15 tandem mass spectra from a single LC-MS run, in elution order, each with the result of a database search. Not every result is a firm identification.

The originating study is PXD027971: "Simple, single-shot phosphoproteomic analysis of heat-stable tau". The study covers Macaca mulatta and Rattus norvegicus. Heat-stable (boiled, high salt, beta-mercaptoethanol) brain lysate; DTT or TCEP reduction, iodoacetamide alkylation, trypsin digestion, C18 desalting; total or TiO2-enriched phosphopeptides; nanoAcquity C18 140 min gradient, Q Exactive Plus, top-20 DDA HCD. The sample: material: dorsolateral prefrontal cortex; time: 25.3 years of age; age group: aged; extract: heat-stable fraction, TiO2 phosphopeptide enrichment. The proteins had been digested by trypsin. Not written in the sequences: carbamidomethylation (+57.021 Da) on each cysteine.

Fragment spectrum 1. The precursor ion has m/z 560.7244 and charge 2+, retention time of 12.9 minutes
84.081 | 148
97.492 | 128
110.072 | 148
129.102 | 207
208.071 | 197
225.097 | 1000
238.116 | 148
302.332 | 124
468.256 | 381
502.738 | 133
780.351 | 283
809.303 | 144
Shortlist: {"SHSSSS(+79.97)PHSK": "uncertain", "SHS(+79.97)SSSPHSK": "outside chance", "SHSS(+79.97)SSPHSK": "outside chance", "SHSSS(+79.97)SPHSK": "outside chance"}
Fragment annotation for the first candidate: 468.256: y4, 809.303: y7, 225.097: b2, 129.102: y1-H2O, 84.081: K-NH3 immonium, 110.072: H immonium

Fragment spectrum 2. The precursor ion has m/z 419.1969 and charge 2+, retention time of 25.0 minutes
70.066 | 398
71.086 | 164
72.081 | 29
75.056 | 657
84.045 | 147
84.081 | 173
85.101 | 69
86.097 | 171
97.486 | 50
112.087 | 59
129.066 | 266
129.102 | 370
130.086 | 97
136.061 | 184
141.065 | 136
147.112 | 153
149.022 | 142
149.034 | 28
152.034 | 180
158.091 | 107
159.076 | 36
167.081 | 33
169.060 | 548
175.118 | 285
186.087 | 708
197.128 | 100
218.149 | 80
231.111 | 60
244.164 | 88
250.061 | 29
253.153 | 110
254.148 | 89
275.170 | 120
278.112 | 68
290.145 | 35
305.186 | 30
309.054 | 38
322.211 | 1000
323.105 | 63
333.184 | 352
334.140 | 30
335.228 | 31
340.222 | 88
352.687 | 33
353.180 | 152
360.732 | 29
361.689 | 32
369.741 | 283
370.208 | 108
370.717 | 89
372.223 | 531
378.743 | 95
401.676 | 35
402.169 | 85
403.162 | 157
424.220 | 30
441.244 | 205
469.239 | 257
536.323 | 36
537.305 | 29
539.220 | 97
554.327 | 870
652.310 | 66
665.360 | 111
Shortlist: {"GQLS(+79.97)PGAK": "secure"}
Chemical formula: C32H57N10O14P; Monoisotopic mass: 836.3793 Da
Fragment annotation: 147.112: y1, 218.149: y2, 275.170: y3, 372.223: y4, 539.220: y5, 652.310: y6, 186.087: b2, 129.102: y1-H2O, 130.086: y1-NH3, 441.244: y5-H3PO4, 554.327: y6-H3PO4, 169.060: b2-NH3, 158.091: a2, 370.208: parent-H3PO4(2+), 70.066: P immonium, 84.045: Q-NH3 immonium, 84.081: K-NH3 immonium, 86.097: L/I immonium

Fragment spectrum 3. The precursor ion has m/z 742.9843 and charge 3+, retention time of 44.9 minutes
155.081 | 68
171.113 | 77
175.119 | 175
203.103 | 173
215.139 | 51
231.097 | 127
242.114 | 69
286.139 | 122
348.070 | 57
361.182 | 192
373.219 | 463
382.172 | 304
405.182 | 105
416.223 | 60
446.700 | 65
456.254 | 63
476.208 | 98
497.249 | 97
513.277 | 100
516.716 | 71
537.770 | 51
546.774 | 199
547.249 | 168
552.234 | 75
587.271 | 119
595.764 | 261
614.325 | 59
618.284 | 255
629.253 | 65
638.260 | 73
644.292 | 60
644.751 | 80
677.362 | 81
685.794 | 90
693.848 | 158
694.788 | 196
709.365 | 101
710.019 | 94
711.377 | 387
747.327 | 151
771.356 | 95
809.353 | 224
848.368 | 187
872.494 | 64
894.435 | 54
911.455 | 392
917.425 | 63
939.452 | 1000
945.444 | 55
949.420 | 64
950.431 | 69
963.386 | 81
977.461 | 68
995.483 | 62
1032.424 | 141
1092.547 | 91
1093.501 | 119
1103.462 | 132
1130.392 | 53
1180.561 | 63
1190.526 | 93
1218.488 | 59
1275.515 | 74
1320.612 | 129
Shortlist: {"TEEARPSPAPGSGT(+79.97)PTGT(+79.97)PTR": "probable"}
Chemical formula: C85H141N27O39P2; Monoisotopic mass: 2225.9355 Da
Fragment annotation: 175.119: y1, 373.219: y3, 809.353: y7, 405.182: y7(2+), 644.751: y12(2+), 231.097: b2, 771.356: b7, 939.452: b9, 1180.561: b12, 456.254: y4-H3PO4, 513.277: y5-H3PO4, 614.325: y6-H3PO4, 711.377: y7-H3PO4, 446.700: y8-H3PO4(2+), 949.420: y9-H3PO4, 1190.526: y12-H3PO4, 595.764: y12-H3PO4(2+), 1320.612: b14-H3PO4, 203.103: a2, 911.455: a9, 155.081: int PG, 242.114: int PGS, 950.431: y9-H3PO4 M+1

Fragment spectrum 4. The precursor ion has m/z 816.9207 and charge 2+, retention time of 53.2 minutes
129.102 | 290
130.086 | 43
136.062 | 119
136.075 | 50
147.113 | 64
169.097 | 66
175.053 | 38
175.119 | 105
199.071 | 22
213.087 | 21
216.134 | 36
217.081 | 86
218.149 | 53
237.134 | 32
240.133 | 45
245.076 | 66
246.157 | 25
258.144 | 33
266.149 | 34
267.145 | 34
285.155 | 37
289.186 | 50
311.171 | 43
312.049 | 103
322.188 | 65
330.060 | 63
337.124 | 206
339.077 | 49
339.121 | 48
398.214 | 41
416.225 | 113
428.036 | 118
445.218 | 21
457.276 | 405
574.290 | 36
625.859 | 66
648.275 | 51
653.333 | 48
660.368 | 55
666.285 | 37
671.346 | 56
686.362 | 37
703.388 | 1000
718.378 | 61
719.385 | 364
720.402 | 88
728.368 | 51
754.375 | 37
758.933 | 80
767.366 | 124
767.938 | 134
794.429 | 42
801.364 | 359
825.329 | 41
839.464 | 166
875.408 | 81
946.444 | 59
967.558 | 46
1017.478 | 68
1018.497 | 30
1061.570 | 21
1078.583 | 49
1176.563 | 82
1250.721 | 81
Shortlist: {"KSS(+79.97)PSVKPAVDPAAAK": "secure"}
Chemical formula: C68H118N19O25P; Monoisotopic mass: 1631.8284 Da
Fragment annotation: 147.113: y1, 218.149: y2, 289.186: y3, 457.276: y5, 839.464: y9, 967.558: y10, 625.859: y13(2+), 216.134: b2, 666.285: b6, 1176.563: b11, 129.102: y1-H2O, 130.086: y1-NH3, 660.368: y14-H3PO4(2+), 285.155: b3-H3PO4, 648.275: b6-H2O, 1078.583: b11-H3PO4, 767.938: parent-H3PO4(2+), 240.133: int PAA, 311.171: int PAAA

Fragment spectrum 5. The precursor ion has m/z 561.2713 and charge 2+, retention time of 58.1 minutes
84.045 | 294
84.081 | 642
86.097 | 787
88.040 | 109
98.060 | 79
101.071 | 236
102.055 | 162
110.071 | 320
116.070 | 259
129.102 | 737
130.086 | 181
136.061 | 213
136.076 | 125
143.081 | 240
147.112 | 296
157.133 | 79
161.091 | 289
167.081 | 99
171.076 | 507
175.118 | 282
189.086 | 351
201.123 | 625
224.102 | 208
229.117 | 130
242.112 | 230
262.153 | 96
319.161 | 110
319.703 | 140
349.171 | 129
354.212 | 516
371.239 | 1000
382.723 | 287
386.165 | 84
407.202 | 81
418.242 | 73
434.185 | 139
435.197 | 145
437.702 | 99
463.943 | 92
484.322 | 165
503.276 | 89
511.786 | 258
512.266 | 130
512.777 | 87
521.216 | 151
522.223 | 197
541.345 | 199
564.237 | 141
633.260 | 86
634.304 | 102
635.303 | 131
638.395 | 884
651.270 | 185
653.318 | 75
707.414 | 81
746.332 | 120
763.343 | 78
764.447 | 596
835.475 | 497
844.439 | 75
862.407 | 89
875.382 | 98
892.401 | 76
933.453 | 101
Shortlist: {"QKPS(+79.97)LEPSR": "probable"}
Chemical formula: C44H77N14O18P; Monoisotopic mass: 1120.5278 Da
Fragment annotation: 175.118: y1, 262.153: y2, 354.212: b3, 521.216: b4, 634.304: b5, 763.343: b6, 101.071: a1, 84.045: E-H2O immonium, 84.081: K-NH3 immonium, 86.097: L/I immonium, 102.055: E immonium

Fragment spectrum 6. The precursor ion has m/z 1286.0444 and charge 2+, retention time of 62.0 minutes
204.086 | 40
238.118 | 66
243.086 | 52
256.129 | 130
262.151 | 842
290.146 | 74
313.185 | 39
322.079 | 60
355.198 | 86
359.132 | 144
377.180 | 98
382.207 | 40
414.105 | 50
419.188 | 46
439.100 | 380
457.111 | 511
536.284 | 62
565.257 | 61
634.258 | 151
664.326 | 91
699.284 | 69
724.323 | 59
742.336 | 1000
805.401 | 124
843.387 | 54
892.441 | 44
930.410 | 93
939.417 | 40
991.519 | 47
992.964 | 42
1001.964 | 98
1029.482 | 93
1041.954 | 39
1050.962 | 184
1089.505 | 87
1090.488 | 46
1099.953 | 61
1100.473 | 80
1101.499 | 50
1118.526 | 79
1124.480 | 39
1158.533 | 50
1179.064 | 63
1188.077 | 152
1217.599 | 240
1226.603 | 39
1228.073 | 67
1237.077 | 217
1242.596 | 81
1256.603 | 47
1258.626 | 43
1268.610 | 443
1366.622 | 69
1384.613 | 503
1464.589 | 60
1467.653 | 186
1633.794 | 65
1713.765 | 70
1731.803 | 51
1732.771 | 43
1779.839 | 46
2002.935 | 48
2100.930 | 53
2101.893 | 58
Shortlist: {"ATTVPGS(+79.97)PSKT(+79.97)PEEVSTPPEEDR": "probable"}
Chemical formula: C101H165N27O47P2; Monoisotopic mass: 2570.0826 Da
Fragment annotation: 290.146: y2, 419.188: y3, 742.336: y6, 843.387: y7, 930.410: y8, 1029.482: y9, 1158.533: y10, 1384.613: y12, 939.417: y16(2+), 1099.953: y19(2+), 724.323: y6-H2O, 1366.622: y12-H2O, 1467.653: y13-H3PO4, 1779.839: y16-H3PO4, 2100.930: y19-H3PO4, 1050.962: y19-H3PO4(2+), 1100.473: y20-H3PO4(2+), 256.129: b3-H2O, 355.198: b4-H2O, 1089.505: b11-H3PO4, 634.258: b12-NH3(2+), 1731.803: b17-H3PO4, 1237.077: parent-H3PO4(2+), 313.185: int PSK, 322.079: int PGS(+79.97)

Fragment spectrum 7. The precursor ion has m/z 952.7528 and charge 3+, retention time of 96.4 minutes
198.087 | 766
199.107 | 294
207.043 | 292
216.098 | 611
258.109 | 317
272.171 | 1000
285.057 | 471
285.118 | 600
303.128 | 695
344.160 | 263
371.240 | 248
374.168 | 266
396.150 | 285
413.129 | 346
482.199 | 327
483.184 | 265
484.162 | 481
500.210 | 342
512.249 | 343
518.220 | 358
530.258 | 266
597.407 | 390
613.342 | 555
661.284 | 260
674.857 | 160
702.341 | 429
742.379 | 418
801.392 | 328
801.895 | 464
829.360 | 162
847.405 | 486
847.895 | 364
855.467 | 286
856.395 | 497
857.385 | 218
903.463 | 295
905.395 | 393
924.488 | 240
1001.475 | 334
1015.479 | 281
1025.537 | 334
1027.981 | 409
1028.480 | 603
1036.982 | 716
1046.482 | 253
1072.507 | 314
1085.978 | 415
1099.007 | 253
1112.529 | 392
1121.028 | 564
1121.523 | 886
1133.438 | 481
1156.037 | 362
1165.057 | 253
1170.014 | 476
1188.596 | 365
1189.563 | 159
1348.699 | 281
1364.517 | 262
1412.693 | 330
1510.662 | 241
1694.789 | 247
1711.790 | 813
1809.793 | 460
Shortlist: {"GSASQSPAPTYPSDSHYTS(+79.97)LEQNVPR": "probable", "GSASQSPAPTYPSDSHYT(+79.97)SLEQNVPR": "outside chance"}
Chemical formula: C118H179N34O47P; Monoisotopic mass: 2855.2399 Da
Fragment annotation for the first candidate: 272.171: y2, 371.240: y3, 613.342: y5, 742.379: y6, 855.467: y7, 1510.662: y12, 1809.793: y15, 905.395: y15(2+), 1085.978: y18(2+), 1170.014: y20(2+), 216.098: b3, 303.128: b4, 518.220: b6, 924.488: y8-H3PO4, 1025.537: y9-H3PO4, 1188.596: y10-H3PO4, 1412.693: y12-H3PO4, 1711.790: y15-H3PO4, 856.395: y15-H3PO4(2+), 1036.982: y18-H3PO4(2+), 1072.507: y19-H3PO4(2+), 1121.028: y20-H3PO4(2+), 198.087: b3-H2O, 285.118: b4-H2O, 500.210: b6-H2O, 199.107: int PT, 258.109: int EQ, 374.168: int SASQ, 530.258: int PAPTY, 661.284: int PTYPSD, 1121.523: y20-H3PO4(2+) M+1

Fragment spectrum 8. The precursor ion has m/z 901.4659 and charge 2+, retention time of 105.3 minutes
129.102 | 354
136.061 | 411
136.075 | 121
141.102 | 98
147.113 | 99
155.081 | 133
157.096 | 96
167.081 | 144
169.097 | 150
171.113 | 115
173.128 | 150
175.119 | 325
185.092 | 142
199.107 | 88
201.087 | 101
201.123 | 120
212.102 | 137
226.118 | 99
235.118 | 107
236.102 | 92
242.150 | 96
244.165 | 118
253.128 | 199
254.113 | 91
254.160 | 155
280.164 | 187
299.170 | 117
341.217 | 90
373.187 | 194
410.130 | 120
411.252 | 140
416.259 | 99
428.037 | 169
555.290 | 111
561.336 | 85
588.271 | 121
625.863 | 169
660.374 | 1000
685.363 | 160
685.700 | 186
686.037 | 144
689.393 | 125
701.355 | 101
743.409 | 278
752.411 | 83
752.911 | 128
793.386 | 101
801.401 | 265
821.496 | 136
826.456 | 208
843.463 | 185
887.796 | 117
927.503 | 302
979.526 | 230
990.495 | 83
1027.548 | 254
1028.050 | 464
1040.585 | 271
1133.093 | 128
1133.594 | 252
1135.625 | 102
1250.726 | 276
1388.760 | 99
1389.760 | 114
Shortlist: {"SLPSS(+79.97)PLLTHQSISVR": "probable"}
Chemical formula: C75H129N22O27P; Monoisotopic mass: 1800.9135 Da
Fragment annotation: 175.119: y1, 561.336: y5, 689.393: y6, 826.456: y7, 927.503: y8, 1040.585: y9, 1250.726: y11, 625.863: y11(2+), 801.401: y14(2+), 201.123: b2, 660.374: y12-H3PO4(2+), 752.411: y14-H3PO4(2+), 280.164: b3-H2O, 173.128: a2, 752.911: y14-H3PO4(2+) M+1

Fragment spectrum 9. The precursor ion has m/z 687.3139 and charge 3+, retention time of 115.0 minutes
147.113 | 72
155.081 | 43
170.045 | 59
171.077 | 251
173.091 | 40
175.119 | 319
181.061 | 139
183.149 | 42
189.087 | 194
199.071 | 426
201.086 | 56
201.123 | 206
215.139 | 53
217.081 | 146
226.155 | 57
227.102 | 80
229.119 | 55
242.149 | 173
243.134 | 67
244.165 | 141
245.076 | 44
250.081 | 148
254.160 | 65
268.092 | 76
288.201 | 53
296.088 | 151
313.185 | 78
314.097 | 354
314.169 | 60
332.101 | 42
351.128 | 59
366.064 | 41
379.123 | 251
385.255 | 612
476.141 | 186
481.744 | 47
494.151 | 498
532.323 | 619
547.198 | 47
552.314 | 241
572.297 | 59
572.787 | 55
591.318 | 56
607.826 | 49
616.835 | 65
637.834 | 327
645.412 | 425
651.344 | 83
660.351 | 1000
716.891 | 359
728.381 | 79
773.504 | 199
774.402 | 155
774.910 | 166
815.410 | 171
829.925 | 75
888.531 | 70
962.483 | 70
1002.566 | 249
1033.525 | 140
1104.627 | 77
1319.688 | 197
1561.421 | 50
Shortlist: {"ESS(+79.97)EDISETNDKLFPLR": "favoured", "ES(+79.97)SEDISETNDKLFPLR": "outside chance"}
Fragment annotation for the first candidate: 175.119: y1, 288.201: y2, 385.255: y3, 532.323: y4, 645.412: y5, 773.504: y6, 888.531: y7, 1002.566: y8, 552.314: y9(2+), 616.835: y10(2+), 1319.688: y11, 660.351: y11(2+), 716.891: y12(2+), 774.402: y13(2+), 217.081: b2, 607.826: y10-H2O(2+), 651.344: y11-H2O(2+), 829.925: y14-H2O(2+), 199.071: b2-H2O, 366.064: b3-H2O, 189.087: a2, 201.123: int IS, 229.119: int DI, 245.076: int ED, 774.910: y13(2+) M+1

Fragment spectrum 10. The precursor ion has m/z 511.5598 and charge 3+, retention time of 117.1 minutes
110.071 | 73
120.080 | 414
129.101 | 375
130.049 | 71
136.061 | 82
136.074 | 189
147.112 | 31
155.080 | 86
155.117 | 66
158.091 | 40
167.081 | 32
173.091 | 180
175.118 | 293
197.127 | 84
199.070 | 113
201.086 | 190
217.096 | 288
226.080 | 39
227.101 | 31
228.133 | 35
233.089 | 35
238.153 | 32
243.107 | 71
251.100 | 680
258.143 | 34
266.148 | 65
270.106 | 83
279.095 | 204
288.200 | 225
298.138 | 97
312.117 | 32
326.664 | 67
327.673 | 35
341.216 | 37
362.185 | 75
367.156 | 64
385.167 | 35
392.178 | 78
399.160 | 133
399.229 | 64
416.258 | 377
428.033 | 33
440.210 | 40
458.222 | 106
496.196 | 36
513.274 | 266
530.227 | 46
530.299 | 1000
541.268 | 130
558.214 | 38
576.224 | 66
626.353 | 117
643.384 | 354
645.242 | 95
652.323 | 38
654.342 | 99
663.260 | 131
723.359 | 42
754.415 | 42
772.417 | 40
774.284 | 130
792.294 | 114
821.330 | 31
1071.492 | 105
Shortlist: {"DYLS(+79.97)DSELNQLR": "probable", "DYLSDS(+79.97)ELNQLR": "outside chance"}
Chemical formula: C61H98N17O27P; Monoisotopic mass: 1531.6556 Da
Fragment annotation for the first candidate: 175.118: y1, 288.200: y2, 416.258: y3, 530.299: y4, 643.384: y5, 772.417: y6, 279.095: b2, 392.178: b3, 158.091: y1-NH3, 399.229: y3-NH3, 513.274: y4-NH3, 626.353: y5-NH3, 754.415: y6-H2O, 576.224: b5-H3PO4, 663.260: b6-H3PO4, 792.294: b7-H3PO4, 251.100: a2, 228.133: int LN, 243.107: int NQ, 136.074: Y immonium

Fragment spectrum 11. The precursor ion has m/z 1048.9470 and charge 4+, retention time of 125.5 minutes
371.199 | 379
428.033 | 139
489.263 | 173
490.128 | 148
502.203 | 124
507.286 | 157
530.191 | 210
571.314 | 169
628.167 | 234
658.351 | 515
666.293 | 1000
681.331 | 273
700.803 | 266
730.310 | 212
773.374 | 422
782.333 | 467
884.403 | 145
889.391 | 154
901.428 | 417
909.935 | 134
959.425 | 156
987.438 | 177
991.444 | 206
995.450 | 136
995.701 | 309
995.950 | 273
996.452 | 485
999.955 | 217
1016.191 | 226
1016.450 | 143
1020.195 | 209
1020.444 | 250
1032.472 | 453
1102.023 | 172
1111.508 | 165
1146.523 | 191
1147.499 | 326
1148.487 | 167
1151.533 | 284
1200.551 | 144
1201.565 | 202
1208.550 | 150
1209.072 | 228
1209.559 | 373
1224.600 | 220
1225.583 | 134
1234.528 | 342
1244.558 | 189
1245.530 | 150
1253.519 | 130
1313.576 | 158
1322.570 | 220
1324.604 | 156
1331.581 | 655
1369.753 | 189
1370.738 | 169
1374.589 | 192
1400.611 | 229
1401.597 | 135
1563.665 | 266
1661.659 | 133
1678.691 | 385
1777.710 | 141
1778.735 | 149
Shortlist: {"QS(+79.97)PDHPTVGAGVLHITENGPTEVDYS(+79.97)PSDMQDSSLSHK": "probable"}
Chemical formula: C170H264N48O70P2S; Monoisotopic mass: 4191.7770 Da
Fragment annotation: 371.199: y3, 571.314: y5, 658.351: y6, 773.374: y7, 901.428: y8, 1032.472: y9, 1147.499: y10, 1234.528: y11, 1331.581: y12, 666.293: y12(2+), 1661.659: y14, 995.950: b19(2+), 884.403: y8-NH3, 1313.576: y12-H2O, 1400.611: y13-H3PO4, 700.803: y13-H3PO4(2+), 1563.665: y14-H3PO4, 782.333: y14-H3PO4(2+), 1678.691: y15-H3PO4, 889.391: y16-H3PO4(2+), 1253.519: y23-H3PO4(2+), 490.128: b4-H2O, 628.167: b5-NH3, 1322.570: b13-NH3, 730.310: b14-NH3(2+), 987.438: b19-NH3(2+), 1200.551: b23-NH3(2+), 996.452: b19(2+) M+1

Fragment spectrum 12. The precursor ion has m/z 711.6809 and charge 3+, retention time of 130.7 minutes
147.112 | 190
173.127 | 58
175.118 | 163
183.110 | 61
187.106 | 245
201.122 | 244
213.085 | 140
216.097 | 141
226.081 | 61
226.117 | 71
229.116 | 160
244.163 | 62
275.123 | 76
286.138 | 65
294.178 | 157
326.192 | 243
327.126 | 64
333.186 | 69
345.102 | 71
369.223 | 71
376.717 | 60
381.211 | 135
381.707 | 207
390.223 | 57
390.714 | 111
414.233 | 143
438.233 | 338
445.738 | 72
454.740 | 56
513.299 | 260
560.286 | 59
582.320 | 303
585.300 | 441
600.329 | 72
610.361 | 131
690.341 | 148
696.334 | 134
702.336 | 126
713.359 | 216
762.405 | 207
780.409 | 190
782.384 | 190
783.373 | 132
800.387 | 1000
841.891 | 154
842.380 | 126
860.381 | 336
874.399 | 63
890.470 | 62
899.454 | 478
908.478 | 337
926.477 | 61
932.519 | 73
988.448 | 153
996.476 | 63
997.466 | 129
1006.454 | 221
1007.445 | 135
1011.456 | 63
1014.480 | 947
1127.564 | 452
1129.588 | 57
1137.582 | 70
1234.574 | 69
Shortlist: {"KLGDVS(+79.97)PTQIDVSQFGSFK": "probable"}
Chemical formula: C92H146N23O33P; Monoisotopic mass: 2132.0191 Da
Fragment annotation: 147.112: y1, 294.178: y2, 381.211: y3, 438.233: y4, 585.300: y5, 713.359: y6, 800.387: y7, 899.454: y8, 1014.480: y9, 1127.564: y10, 414.233: b4, 513.299: b5, 1006.454: b9, 1234.574: b11, 696.334: y6-NH3, 782.384: y7-H2O, 783.373: y7-NH3, 996.476: y9-H2O, 997.466: y9-NH3, 582.320: b6-H3PO4, 780.409: b8-H3PO4, 860.381: b8-H2O, 390.714: b8-H3PO4(2+), 908.478: b9-H3PO4, 988.448: b9-H2O, 454.740: b9-H3PO4(2+), 187.106: int VS, 201.122: int ID-CO, 216.097: int SQ, 229.116: int ID, 286.138: int LGD

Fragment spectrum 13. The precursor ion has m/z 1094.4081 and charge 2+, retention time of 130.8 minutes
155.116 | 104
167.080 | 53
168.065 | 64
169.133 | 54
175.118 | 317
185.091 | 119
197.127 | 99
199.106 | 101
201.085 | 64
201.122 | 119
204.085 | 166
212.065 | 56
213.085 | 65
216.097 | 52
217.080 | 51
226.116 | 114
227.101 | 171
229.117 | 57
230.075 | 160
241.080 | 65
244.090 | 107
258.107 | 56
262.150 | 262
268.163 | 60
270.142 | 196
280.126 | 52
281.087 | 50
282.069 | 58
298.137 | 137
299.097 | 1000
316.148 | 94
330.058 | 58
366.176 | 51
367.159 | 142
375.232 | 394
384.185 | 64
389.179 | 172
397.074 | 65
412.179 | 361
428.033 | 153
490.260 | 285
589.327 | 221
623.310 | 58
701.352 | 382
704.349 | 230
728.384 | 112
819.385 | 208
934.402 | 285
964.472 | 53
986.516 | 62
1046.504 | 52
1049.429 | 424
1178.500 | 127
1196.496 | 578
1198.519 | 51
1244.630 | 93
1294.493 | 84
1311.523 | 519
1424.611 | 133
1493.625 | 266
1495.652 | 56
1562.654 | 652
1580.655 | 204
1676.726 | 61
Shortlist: {"NDS(+79.97)LS(+79.97)SLDFDDDDVDLSR": "probable", "NDS(+79.97)LSS(+79.97)LDFDDDDVDLSR": "outside chance"}
Chemical formula: C82H128N22O44P2; Monoisotopic mass: 2186.7930 Da
Fragment annotation for the first candidate: 175.118: y1, 262.150: y2, 375.232: y3, 490.260: y4, 589.327: y5, 704.349: y6, 819.385: y7, 934.402: y8, 1049.429: y9, 1196.496: y10, 1311.523: y11, 1424.611: y12, 230.075: b2, 397.074: b3, 1178.500: y10-H2O, 1294.493: y11-NH3, 1493.625: y13-H2O, 1580.655: y14-H3PO4, 212.065: b2-H2O, 299.097: b3-H3PO4, 412.179: b4-H3PO4, 201.122: int SL, 229.117: int LD, 281.087: int S(+79.97)L, 298.137: int SLD-H2O, 316.148: int SLD

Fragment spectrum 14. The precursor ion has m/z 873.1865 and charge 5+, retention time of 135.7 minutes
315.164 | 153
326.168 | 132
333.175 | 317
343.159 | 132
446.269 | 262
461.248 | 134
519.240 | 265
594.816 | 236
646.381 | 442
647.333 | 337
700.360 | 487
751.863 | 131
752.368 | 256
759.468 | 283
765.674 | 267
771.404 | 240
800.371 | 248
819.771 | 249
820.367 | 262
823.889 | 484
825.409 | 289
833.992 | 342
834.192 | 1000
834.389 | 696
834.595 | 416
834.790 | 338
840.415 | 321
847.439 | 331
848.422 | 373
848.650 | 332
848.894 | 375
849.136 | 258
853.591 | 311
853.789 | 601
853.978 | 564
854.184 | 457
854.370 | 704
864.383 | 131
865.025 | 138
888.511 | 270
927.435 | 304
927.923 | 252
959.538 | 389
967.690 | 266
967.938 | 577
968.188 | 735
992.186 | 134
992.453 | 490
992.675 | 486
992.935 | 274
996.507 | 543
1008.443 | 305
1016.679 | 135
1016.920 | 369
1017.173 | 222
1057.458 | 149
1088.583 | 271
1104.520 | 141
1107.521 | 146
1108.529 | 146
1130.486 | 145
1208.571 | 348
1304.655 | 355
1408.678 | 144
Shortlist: {"VAKPDLVHQEAVDKEES(+79.97)YES(+79.97)SGEHESLTMESLKADEGK": "outside chance", "VAKPDLVHQEAVDKEES(+79.97)YESS(+79.97)GEHESLTMESLKADEGK": "outside chance", "VAKPDLVHQEAVDKEESYES(+79.97)S(+79.97)GEHESLTMESLKADEGK": "outside chance"}
Fragment annotation for the first candidate: 333.175: y3, 519.240: y5, 647.333: y6, 847.439: y8, 326.168: y9(3+), 1107.521: y10, 1208.571: y11, 1408.678: y13, 594.816: b11(2+), 315.164: y3-H2O, 1304.655: y12-NH3, 853.591: parent-H3PO4(5+), 853.789: parent-H3PO4(5+) M+1, 1108.529: y10 M+1

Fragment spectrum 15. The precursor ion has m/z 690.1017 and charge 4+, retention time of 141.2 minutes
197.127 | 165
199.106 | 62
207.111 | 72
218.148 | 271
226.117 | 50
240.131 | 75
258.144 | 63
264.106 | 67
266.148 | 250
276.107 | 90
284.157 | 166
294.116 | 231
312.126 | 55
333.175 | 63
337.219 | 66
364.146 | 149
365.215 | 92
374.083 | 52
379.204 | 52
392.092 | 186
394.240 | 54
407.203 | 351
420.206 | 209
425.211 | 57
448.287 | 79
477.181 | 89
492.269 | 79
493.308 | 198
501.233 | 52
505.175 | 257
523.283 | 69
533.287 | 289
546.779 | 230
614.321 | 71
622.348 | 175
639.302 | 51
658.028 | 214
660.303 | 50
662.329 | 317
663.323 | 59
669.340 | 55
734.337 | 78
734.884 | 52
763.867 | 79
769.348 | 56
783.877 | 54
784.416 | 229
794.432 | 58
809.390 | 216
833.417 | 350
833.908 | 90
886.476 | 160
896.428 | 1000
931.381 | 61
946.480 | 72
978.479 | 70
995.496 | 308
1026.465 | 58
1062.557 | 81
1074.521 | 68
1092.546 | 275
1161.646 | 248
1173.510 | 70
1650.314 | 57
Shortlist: {"SS(+79.97)HLPTEVIEKPPAVPVSFEISDAK": "uncertain", "S(+79.97)SHLPTEVIEKPPAVPVSFEISDAK": "uncertain"}
Fragment annotation for the first candidate: 218.148: y2, 333.175: y3, 420.206: y4, 533.287: y5, 662.329: y6, 809.390: y7, 896.428: y8, 995.496: y9, 1092.546: y10, 546.779: y10(2+), 392.092: b3, 505.175: b4, 931.381: b8, 1173.510: b10, 783.877: b14(2+), 833.417: b15(2+), 258.144: y5-H2O(2+), 978.479: y9-NH3, 1074.521: y10-H2O, 294.116: b3-H3PO4, 374.083: b3-H2O, 407.203: b4-H3PO4, 734.337: b7-H3PO4, 946.480: b9-H3PO4, 1026.465: b9-H2O, 734.884: b14-H3PO4(2+), 784.416: b15-H3PO4(2+), 477.181: a4, 197.127: int VP, 199.106: int PT, 266.148: int PPA, 284.157: int PVS, 364.146: int SFE, 365.215: int PPAV, 394.240: int KPPA, 669.340: int PTEVIE